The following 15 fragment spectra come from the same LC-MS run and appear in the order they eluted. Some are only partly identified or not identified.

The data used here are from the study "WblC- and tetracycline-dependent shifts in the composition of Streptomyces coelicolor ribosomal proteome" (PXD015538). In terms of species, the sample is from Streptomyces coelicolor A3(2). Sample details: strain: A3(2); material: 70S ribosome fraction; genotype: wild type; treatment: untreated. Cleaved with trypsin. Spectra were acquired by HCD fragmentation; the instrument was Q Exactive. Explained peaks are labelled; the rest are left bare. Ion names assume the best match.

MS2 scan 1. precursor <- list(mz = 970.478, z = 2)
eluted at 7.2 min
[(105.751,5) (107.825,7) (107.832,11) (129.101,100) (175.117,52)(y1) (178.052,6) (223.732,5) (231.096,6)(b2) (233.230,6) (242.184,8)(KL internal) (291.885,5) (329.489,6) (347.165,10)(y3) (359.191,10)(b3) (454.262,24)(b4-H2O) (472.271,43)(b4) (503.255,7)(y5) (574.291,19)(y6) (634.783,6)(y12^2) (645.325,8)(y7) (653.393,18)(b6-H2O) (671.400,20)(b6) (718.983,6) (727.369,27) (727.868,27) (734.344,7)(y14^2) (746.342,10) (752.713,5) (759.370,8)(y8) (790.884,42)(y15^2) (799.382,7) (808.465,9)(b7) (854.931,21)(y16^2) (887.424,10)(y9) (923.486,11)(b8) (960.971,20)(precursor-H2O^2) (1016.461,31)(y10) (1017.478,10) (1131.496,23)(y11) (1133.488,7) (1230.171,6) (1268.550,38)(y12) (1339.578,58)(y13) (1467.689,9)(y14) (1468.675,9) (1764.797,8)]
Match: TEKLKAHDEQNAAGVGDR picked at isotope +1
How sure: 0.99
Calculated monoisotopic mass: 1937.9555 Da | Taxon: Streptomyces coelicolor | Observed mass: 1938.941 Da (M+1 peak)

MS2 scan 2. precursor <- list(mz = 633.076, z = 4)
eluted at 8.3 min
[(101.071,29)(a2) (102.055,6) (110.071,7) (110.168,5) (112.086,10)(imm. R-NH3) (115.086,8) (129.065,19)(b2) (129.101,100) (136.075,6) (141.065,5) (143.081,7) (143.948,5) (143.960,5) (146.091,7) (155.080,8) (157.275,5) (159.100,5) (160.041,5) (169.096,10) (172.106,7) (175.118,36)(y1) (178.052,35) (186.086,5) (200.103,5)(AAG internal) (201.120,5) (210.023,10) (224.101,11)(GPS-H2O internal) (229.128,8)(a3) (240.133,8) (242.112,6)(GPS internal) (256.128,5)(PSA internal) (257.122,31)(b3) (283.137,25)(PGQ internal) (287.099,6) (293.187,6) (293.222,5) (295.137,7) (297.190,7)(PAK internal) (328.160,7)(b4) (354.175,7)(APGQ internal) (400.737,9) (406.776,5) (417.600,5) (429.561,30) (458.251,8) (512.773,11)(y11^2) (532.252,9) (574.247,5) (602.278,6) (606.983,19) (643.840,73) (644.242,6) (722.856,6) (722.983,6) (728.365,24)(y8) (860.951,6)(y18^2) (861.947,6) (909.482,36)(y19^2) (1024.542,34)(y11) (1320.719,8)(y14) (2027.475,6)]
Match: AGQAAGPSAPGQQSPAKPAKGSTGPGPR picked at isotope +1
How sure: 0.90
Calculated monoisotopic mass: 2527.2891 Da | Taxon: Streptomyces coelicolor | Observed mass: 2528.275 Da (M+1 peak)

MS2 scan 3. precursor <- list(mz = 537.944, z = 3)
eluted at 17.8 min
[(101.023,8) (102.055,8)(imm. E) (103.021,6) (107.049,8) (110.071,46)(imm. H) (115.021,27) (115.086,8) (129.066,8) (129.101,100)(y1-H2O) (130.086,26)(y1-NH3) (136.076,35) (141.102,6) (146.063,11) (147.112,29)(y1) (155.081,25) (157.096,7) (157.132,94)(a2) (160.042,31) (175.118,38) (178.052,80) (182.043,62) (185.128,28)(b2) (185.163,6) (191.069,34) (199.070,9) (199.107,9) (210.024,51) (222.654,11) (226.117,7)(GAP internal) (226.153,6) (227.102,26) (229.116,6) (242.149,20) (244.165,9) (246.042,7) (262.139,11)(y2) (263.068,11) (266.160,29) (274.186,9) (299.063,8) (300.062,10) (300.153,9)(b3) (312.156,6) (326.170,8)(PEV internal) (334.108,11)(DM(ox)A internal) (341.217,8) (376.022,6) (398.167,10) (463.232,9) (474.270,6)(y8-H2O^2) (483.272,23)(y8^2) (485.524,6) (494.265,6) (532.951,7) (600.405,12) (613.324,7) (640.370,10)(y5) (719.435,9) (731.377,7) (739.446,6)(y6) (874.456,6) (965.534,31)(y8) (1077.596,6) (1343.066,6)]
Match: ALDM(ox)AGAPEVHKLDK picked at isotope +1
How sure: 0.99
Calculated monoisotopic mass: 1609.8134 Da | Taxon: Streptomyces coelicolor | Observed mass: 1610.810 Da (M+1 peak)

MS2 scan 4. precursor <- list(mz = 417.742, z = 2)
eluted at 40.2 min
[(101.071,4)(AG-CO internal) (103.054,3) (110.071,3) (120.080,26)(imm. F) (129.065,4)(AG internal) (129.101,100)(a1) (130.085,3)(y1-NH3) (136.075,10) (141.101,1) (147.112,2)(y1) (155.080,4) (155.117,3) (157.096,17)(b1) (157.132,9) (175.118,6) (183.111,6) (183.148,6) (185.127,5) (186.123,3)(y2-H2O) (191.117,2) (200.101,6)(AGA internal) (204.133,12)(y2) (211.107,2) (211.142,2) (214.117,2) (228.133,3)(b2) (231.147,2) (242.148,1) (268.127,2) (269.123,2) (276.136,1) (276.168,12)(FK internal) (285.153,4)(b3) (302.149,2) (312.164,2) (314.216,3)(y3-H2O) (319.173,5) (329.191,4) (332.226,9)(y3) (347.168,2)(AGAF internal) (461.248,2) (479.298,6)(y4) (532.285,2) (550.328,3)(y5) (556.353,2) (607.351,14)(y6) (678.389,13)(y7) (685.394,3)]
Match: (carb)-LAGAFKGK
How sure: 0.85
Also possible: none of these (confidence 0.15)
Calculated monoisotopic mass: 833.4759 Da | Taxon: Streptomyces coelicolor | Observed mass: 833.469 Da

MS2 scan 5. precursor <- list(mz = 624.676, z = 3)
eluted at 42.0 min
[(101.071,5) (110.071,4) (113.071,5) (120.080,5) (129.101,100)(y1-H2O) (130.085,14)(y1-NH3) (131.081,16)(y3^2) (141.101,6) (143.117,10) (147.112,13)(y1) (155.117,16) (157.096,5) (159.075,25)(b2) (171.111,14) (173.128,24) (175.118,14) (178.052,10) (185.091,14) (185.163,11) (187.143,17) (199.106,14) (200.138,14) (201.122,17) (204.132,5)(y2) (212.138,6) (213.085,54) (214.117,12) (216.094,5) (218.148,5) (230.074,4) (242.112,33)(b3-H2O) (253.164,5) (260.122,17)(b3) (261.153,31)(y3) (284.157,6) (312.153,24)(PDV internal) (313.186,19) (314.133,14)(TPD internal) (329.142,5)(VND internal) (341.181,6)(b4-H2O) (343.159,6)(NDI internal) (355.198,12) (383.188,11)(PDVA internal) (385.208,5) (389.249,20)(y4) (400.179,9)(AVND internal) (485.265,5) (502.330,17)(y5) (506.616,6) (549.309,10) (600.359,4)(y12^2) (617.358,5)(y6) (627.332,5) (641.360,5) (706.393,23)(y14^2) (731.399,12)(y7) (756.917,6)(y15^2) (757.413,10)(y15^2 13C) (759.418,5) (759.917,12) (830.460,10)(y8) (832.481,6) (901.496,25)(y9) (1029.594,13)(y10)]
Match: TGTVTPDVAKAVNDIKGGK picked at isotope +1
How sure: 0.99
Calculated monoisotopic mass: 1870.0160 Da | Taxon: Streptomyces coelicolor | Observed mass: 1871.006 Da (M+1 peak)

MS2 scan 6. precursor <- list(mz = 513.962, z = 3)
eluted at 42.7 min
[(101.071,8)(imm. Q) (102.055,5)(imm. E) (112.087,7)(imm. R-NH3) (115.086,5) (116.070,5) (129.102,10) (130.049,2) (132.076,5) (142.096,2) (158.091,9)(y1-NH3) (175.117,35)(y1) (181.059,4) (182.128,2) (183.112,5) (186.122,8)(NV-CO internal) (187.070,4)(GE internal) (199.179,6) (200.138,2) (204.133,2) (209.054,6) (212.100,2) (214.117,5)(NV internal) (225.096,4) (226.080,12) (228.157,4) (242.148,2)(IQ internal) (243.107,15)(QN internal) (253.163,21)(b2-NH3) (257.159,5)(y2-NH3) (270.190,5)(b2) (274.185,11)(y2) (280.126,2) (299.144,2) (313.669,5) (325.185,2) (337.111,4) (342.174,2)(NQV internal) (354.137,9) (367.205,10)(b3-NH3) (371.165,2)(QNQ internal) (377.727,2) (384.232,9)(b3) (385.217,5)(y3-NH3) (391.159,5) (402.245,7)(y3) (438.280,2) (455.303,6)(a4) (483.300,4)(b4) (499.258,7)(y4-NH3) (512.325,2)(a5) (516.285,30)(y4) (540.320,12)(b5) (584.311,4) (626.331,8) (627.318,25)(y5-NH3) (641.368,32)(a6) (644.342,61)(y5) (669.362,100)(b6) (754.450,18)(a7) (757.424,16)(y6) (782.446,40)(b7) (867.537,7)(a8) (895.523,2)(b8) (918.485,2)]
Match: IRNVGELIQNQVR picked at isotope +1
How sure: 0.99
Calculated monoisotopic mass: 1537.8689 Da | Taxon: Streptomyces coelicolor | Observed mass: 1538.864 Da (M+1 peak)

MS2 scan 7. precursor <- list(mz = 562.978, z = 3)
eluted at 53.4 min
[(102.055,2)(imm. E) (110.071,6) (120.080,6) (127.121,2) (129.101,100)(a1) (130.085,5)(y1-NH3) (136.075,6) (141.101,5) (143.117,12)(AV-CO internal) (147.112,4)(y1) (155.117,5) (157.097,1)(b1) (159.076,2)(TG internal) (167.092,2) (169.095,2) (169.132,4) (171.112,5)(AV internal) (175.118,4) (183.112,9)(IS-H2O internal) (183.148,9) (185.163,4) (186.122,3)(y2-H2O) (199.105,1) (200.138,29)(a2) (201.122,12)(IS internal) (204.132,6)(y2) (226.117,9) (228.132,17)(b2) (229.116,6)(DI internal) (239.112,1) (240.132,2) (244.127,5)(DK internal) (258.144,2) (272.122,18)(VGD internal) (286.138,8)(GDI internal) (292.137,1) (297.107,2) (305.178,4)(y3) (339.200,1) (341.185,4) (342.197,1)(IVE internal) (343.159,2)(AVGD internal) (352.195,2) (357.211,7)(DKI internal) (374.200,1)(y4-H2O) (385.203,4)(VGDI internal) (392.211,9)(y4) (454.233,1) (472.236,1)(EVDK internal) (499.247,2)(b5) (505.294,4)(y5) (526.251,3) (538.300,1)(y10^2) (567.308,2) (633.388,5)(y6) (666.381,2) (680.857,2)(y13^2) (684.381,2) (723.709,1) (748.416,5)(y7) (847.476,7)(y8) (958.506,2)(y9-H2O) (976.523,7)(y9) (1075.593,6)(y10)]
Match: (cam)-VAVGDIVEVDKISTGK
How sure: 0.85
Also possible: none of these (confidence 0.15)
Calculated monoisotopic mass: 1685.9200 Da | Taxon: Streptomyces coelicolor | Observed mass: 1685.912 Da

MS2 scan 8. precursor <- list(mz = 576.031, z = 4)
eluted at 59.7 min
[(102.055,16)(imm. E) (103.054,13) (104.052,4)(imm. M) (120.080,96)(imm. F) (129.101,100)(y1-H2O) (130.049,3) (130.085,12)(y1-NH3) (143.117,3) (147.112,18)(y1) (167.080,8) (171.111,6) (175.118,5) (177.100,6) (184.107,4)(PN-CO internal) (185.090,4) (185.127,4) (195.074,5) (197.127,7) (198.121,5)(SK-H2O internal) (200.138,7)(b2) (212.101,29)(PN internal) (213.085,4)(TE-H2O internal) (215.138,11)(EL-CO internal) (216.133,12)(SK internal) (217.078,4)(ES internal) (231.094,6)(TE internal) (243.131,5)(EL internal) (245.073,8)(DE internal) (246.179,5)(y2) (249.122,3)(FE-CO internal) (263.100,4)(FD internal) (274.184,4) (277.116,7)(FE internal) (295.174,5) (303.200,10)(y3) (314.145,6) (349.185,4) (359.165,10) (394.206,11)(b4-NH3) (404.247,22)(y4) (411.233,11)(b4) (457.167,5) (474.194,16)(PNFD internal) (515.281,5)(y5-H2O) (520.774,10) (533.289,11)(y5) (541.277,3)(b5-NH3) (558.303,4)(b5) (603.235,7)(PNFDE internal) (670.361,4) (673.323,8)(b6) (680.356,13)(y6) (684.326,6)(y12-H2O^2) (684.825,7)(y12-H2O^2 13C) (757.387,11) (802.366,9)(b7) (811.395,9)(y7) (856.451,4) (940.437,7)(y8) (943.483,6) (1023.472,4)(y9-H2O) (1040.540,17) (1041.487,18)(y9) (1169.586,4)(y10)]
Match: KAPNFDELESKTEMFETGVK picked at isotope +1
How sure: 0.99
Calculated monoisotopic mass: 2299.1042 Da | Taxon: Streptomyces coelicolor | Observed mass: 2300.095 Da (M+1 peak)

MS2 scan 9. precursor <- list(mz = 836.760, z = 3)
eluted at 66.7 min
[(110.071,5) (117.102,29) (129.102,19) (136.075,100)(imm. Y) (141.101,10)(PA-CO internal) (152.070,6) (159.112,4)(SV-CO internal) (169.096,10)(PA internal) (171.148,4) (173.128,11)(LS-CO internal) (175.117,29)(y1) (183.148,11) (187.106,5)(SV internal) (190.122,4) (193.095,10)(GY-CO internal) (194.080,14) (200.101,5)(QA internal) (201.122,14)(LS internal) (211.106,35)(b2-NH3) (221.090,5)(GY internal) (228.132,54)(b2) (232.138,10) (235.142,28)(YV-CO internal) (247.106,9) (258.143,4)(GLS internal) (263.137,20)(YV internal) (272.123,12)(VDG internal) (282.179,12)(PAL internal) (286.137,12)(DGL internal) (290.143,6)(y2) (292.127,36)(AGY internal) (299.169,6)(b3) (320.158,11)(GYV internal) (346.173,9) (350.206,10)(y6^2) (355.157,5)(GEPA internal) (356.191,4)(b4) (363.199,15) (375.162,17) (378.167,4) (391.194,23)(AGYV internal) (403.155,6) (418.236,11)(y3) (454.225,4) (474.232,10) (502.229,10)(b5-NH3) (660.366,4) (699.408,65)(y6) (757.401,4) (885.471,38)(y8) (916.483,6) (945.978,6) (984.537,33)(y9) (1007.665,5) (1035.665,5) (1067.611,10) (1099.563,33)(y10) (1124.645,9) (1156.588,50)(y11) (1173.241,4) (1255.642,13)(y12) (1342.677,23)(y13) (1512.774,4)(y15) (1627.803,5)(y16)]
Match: VQAGYVYVDGLSVGDVGEPALKDR picked at isotope +1
How sure: 0.99
Calculated monoisotopic mass: 2506.2704 Da | Taxon: Streptomyces coelicolor | Observed mass: 2507.258 Da (M+1 peak)

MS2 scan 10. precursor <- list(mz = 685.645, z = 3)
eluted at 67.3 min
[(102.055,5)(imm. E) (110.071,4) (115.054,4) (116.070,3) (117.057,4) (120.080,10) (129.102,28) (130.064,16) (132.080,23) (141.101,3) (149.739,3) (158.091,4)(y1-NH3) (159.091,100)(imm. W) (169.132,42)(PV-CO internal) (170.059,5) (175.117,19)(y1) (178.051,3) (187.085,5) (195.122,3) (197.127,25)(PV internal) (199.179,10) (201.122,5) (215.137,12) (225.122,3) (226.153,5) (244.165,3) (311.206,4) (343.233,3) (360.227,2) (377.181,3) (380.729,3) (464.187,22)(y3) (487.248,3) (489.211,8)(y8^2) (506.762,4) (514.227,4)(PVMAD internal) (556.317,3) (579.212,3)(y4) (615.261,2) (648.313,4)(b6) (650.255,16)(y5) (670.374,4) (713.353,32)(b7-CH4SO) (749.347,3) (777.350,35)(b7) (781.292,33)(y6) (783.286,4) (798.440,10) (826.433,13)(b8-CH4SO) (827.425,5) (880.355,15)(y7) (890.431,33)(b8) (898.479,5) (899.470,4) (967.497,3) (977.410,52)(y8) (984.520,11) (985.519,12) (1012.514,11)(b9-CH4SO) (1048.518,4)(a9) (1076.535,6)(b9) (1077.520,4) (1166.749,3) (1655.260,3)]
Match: RM(ox)TGSVELWPVMADC(cam)ER picked at isotope +2
How sure: 0.99
Calculated monoisotopic mass: 2051.9227 Da | Taxon: Streptomyces coelicolor | Observed mass: 2053.913 Da (M+2 peak)

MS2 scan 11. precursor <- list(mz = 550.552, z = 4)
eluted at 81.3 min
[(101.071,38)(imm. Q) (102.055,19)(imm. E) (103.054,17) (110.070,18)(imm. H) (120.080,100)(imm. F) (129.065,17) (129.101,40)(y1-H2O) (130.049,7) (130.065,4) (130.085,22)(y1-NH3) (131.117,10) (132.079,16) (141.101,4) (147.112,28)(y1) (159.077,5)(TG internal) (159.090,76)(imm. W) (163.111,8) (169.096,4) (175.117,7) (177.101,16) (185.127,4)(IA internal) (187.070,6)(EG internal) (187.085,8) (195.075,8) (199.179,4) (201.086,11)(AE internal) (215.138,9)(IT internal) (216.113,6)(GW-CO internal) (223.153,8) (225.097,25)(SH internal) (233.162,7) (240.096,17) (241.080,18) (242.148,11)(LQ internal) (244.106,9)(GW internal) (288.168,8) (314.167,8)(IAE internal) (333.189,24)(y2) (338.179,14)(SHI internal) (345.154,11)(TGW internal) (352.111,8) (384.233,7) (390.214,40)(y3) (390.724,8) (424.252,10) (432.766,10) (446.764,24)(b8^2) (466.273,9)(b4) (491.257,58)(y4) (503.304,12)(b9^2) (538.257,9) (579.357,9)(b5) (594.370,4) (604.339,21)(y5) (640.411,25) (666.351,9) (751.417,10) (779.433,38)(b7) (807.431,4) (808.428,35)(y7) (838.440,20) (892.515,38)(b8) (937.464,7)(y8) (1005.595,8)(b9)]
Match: IKSHIAEILQQEGFITGWK picked at isotope +1
How sure: 0.98
Calculated monoisotopic mass: 2197.1895 Da | Taxon: Streptomyces coelicolor | Observed mass: 2198.179 Da (M+1 peak)

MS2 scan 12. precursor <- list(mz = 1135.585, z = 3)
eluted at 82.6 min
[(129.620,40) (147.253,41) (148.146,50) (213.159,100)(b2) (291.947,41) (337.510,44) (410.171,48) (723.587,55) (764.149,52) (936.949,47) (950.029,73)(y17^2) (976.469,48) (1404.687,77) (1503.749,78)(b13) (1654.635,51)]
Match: IVAELDASYRQQEVLTRQTADLDAQAVELR picked at isotope +3
How sure: 0.30
Also possible: IVAELDASYRQQEVLTRQ(deam)TADLDAQAVELR picked at isotope +2 (confidence 0.15); IVAELDASYRQQEVLTRQTADLDAQ(deam)AVELR picked at isotope +2 (confidence 0.10); none of these (confidence 0.45)
Observed mass: 3403.733 Da (M+3 peak)

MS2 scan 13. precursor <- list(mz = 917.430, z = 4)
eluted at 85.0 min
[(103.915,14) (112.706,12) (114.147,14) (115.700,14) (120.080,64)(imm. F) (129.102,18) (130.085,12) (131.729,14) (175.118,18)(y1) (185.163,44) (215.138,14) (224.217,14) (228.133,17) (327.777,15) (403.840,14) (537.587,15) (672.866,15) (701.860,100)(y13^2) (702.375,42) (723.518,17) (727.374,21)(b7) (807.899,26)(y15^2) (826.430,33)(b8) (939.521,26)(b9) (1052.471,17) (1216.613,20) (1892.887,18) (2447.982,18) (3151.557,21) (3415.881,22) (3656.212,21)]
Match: GRIDDLGVLFEM(ox)AEEEDDPDTRAEAESELAAVR picked at isotope +2
How sure: 0.60
Also possible: none of these (confidence 0.40)
Observed mass: 3665.691 Da (M+2 peak)

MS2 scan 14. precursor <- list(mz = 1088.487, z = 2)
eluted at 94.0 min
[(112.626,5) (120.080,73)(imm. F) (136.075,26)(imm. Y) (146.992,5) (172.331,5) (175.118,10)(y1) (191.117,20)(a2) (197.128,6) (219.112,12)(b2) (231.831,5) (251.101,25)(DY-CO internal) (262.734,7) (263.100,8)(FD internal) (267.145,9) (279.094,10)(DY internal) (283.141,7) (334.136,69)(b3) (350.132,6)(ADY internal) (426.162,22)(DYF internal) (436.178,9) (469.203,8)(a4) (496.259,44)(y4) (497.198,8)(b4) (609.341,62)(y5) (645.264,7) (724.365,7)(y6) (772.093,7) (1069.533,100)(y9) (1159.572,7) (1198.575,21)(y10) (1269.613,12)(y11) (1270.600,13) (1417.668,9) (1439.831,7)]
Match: FADYFDFAEPFTDLPSHR picked at isotope +1
How sure: 0.99
Calculated monoisotopic mass: 2173.9745 Da | Taxon: Streptomyces coelicolor | Observed mass: 2174.959 Da (M+1 peak)

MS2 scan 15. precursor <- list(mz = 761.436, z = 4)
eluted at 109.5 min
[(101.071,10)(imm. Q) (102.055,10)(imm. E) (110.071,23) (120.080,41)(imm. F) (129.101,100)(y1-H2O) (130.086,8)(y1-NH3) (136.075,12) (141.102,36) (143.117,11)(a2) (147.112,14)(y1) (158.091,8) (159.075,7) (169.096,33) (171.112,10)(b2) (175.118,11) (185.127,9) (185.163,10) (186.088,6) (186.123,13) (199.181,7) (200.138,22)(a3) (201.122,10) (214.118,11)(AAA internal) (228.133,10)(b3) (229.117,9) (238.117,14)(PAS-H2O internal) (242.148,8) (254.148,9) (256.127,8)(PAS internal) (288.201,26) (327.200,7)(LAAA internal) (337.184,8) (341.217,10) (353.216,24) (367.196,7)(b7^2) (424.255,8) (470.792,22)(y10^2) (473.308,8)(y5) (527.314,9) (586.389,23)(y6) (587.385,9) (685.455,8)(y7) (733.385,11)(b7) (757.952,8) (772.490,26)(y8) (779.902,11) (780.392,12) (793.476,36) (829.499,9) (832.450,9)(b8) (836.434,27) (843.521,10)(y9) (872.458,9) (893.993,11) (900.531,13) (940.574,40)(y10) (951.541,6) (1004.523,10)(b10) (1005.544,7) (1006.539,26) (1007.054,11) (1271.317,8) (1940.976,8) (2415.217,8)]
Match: VAGTKEFVTALQLDTKLDGIPASVLAAALK picked at isotope +2
How sure: 0.90
Calculated monoisotopic mass: 3039.7220 Da | Taxon: Streptomyces coelicolor | Observed mass: 3041.715 Da (M+2 peak)